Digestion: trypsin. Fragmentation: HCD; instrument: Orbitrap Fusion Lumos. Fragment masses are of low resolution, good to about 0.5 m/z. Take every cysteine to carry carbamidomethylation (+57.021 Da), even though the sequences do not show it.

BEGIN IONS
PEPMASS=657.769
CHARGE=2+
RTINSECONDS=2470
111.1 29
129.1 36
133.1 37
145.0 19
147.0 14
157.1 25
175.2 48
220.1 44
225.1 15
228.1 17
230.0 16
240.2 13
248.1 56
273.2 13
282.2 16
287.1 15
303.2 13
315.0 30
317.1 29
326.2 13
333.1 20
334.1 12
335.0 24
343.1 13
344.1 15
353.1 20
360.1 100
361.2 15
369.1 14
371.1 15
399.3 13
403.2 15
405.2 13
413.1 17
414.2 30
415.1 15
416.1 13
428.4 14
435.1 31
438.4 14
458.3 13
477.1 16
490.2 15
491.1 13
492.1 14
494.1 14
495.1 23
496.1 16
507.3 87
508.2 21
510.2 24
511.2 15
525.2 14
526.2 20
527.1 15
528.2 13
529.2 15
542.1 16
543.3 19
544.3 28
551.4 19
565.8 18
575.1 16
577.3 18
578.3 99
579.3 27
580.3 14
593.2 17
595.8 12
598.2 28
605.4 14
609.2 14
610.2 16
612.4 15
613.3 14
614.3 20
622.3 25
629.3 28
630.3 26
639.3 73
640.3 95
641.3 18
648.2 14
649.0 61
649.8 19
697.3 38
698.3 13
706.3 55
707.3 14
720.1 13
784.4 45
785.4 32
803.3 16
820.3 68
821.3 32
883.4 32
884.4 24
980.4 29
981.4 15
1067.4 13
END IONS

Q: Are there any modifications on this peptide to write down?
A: Negative.

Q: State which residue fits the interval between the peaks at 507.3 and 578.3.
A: A residue mass of 71.0, that of alanine (A), matches the observed gap of 71.0.

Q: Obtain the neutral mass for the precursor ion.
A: Result 1313.523 Da; calc: (m/z − 1.00728) × 2.

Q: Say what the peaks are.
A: 175.2: y1 +R, 303.2: y2 +Q, 360.1: y3 +G, 507.3: y4 +F, 578.3: y5 +A, 706.3: y6 +Q, 820.3: y7 +N, 980.4: y8 +C, 1067.4: y9 +S, 248.1: b2 +CS, 335.0: b3 +S, 495.1: b4 +C, 609.2: b5 +N, 157.1: y1-H2O, 343.1: y3-NH3, 490.2: y4-NH3, 803.3: y7-NH3, 230.0: b2-H2O, 317.1: b3-H2O, 477.1: b4-H2O, 133.1: a1, 220.1: a2, 649.0: prec-H2O++, 361.2: y3 isotope, 508.2: y4 isotope, 579.3: y5 isotope, 707.3: y6 isotope, 821.3: y7 isotope, 981.4: y8 isotope

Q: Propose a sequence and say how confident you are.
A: CSSCNQAFGQR - almost certain, 99%

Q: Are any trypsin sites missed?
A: None.

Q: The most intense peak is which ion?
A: The ion y3 accounts for m/z 360.1: the last 3 residues (GQR), charge 1+.

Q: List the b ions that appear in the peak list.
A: b2, b3, b4 and b5.

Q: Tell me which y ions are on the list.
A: y1, y2, y3, y4, y5, y6, y7, y8 and y9.